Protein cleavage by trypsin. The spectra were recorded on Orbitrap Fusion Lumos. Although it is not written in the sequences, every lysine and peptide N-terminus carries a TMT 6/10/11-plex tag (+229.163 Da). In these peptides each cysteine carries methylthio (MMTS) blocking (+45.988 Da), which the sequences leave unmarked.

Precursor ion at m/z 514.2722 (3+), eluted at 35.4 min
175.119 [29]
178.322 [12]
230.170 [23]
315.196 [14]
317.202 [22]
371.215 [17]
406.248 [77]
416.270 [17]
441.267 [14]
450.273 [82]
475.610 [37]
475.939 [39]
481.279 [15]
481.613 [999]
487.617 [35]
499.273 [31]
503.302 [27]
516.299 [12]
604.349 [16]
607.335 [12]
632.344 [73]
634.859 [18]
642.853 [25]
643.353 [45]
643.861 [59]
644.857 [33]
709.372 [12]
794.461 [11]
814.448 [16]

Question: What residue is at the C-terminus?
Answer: Arginine (R).

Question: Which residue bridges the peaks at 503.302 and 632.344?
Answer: Between the peaks lies a gap of 129.042, matching glutamate (E), for which the residue mass is 129.043.

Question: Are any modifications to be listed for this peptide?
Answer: Yes, it is modified: phosphorylation on S6.

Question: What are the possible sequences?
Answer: SVSELS(+79.97)LQGRR
P(correct): 0.99

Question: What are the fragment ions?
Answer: 481.61: prec-H3PO4³⁺, 406.25: y7-H3PO4²⁺, 632.34: b4, 499.27: y4-NH3, 175.12: y1, 503.30: b3, 230.17: intact tag, 317.20: b1, 634.86: b10-H3PO4²⁺, 416.27: b2, 371.22: y3-NH3, 604.35: a4, 814.45: b6-H3PO4, 315.20: y5²⁺, 516.30: y4

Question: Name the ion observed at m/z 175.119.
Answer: The peak at m/z 175.119 comes from y1, that is, the last residue (R), charge 1+.

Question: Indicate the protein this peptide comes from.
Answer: Ras-interacting protein 1 (Rasip1, Q3U0S6), residues 320 to 330.

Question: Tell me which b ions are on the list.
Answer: b1, b2, b3 and b4.